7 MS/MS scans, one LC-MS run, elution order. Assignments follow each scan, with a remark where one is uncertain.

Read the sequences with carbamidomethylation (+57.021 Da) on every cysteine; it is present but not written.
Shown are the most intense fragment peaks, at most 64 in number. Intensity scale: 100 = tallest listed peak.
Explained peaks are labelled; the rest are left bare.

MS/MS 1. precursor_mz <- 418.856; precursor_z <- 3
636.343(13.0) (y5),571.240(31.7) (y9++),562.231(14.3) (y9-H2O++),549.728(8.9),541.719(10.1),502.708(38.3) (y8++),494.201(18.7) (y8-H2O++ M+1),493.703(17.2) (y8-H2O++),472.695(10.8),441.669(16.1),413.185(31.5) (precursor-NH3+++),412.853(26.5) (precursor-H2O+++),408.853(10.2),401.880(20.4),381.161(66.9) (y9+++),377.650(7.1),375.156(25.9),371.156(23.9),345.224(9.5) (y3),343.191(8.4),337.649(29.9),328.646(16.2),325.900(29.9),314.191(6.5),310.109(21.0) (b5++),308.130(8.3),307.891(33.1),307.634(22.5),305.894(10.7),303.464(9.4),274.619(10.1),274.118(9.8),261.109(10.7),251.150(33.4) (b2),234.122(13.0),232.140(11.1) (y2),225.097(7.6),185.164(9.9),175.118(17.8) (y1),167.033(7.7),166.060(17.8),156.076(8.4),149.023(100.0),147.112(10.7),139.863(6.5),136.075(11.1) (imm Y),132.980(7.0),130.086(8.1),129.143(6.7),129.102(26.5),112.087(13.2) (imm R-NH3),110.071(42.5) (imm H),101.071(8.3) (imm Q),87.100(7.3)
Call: LHSQDYQIGR, carrying a calcium ion in place of two protons (+37.947 Da) at an undetermined site
How sure: 0.90
Precursor neutral mass: 1253.546 Da

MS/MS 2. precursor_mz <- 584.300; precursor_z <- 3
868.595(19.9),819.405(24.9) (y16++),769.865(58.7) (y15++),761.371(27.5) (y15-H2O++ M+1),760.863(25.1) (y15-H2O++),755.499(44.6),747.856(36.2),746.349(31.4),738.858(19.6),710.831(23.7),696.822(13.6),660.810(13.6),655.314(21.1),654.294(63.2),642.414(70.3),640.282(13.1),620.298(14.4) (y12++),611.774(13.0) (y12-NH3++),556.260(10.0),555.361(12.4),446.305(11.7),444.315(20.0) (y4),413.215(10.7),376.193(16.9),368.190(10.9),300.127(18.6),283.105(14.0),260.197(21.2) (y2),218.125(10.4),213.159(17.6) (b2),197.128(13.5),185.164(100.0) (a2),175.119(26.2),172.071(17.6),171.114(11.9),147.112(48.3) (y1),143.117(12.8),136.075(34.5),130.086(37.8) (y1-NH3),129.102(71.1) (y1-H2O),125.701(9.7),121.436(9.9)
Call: LVGELPNGTTATDLALK, carrying a calcium ion in place of two protons (+37.947 Da) at an undetermined site
How sure: 0.40
Precursor neutral mass: 1749.878 Da

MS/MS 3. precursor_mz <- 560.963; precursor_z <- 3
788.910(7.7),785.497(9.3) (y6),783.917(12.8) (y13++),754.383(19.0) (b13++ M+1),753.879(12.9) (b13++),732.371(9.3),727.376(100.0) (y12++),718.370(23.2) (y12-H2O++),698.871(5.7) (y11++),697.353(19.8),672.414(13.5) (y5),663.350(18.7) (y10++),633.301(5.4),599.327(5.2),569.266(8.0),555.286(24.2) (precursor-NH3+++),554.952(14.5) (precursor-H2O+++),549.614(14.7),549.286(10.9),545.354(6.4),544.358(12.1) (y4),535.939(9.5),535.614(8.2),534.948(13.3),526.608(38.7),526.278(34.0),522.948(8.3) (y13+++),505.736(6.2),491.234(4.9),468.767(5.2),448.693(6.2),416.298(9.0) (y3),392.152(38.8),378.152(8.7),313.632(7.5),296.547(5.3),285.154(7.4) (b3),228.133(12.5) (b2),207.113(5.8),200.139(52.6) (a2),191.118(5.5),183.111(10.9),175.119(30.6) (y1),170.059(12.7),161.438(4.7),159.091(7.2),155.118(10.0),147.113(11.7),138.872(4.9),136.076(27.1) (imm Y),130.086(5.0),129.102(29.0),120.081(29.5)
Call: NLGAPYELLQQIKR and a calcium ion in place of two protons (+37.947 Da), position not fixed by the fragments
How sure: 0.90
Precursor neutral mass: 1679.867 Da

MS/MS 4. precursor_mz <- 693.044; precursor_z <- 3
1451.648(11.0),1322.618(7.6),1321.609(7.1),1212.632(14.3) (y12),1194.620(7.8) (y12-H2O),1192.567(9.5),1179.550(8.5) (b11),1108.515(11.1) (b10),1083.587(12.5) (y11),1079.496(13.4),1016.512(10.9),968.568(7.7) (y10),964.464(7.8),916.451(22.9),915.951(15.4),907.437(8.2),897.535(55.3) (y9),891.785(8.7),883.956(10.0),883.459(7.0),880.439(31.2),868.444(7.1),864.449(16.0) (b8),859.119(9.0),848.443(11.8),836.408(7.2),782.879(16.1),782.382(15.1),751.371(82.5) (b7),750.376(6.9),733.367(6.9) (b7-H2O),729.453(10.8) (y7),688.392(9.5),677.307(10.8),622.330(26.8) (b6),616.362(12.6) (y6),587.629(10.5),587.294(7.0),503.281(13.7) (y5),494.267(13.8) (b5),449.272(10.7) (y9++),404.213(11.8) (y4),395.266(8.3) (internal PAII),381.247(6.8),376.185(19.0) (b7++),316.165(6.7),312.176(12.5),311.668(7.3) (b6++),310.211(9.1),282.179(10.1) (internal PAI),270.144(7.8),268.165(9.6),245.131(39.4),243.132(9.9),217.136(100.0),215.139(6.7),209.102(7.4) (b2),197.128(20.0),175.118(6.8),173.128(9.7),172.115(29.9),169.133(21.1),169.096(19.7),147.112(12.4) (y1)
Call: HALTAQEIEDAPAIIVAADK at M+1
How sure: 0.90
Modifications: none | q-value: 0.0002 | Precursor neutral mass: 2076.110 Da (M+1 peak) | Order not shown by the fragments: H1-A2, L3-A5, P12-A13, A17-D19

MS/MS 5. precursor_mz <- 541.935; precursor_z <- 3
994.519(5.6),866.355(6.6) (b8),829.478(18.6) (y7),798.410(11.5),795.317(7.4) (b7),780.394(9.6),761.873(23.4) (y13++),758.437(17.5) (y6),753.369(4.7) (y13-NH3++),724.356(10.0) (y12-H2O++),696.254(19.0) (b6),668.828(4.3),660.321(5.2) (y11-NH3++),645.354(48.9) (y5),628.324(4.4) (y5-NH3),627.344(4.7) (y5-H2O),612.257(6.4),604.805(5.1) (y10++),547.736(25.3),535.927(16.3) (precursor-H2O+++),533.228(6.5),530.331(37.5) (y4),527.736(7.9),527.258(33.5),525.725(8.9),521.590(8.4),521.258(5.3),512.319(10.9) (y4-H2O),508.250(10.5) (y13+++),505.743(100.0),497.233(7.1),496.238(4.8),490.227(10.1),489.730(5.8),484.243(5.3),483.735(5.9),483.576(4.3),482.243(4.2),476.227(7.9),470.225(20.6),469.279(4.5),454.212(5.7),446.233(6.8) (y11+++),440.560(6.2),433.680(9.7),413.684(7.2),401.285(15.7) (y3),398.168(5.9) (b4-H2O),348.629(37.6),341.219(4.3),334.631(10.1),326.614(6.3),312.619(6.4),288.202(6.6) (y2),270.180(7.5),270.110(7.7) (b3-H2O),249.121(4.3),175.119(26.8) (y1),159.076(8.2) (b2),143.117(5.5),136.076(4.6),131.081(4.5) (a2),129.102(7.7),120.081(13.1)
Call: TGEQLEVALDELIR, carrying a calcium ion in place of two protons (+37.947 Da) at an undetermined site
How sure: 0.90
Precursor neutral mass: 1622.783 Da

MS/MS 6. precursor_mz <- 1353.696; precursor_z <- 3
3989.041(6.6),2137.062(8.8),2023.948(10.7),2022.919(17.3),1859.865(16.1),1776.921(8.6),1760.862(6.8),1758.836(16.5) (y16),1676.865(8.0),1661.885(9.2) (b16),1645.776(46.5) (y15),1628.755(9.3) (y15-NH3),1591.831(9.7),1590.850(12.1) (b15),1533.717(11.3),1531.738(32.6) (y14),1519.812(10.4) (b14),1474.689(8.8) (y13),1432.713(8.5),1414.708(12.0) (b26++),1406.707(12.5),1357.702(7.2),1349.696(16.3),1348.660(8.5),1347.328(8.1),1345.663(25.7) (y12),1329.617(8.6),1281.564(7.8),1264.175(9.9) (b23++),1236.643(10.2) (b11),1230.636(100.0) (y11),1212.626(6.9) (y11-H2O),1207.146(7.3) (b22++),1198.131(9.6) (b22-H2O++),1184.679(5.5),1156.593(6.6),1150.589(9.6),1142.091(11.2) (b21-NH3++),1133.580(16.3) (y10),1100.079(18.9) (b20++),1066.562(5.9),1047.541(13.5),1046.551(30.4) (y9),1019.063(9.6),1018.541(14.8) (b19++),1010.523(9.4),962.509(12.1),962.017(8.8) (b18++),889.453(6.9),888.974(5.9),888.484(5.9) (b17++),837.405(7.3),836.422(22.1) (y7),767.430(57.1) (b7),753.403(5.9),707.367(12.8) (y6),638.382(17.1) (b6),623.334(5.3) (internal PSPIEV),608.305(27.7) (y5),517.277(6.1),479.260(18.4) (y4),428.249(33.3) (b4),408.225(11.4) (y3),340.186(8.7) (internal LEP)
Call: KGLEPIEPKEDLGIAANFLYTLNGEDPSPIEVEAFNK at M+1
How sure: 0.99
Modifications: none | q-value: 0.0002 | Precursor neutral mass: 4058.066 Da (M+1 peak) | Order not shown by the fragments: K1-E4, P5-I6, P8-D11, L12-I14, P29-I30, F35-K37

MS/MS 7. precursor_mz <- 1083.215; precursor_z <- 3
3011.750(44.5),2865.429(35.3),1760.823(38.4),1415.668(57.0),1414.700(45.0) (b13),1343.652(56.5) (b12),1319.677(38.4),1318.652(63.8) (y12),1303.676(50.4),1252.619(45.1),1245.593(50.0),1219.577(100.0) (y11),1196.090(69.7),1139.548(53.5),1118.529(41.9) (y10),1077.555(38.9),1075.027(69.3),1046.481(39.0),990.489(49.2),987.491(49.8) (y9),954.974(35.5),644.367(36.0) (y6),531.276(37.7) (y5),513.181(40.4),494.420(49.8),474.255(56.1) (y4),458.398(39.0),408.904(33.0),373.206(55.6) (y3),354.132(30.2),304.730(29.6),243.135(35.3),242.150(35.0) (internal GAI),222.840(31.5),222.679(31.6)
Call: TREMENGAIELVAGTELIVTMDEVLGTPEK at M+2
How sure: 0.80
Close rivals: TREMEN(+0.98)GAIELVAGTELIVTMDEVLGTPEK at M+1, probability 0.10
Either deamidation, or the instrument picked a heavier isotope.
Precursor neutral mass: 3246.623 Da (M+2 peak)

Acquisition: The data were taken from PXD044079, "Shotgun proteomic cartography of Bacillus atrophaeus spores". Species: Bacillus atrophaeus ATCC 9372. Digestion protease: trypsin. Mass spectrometer: Q Exactive HF.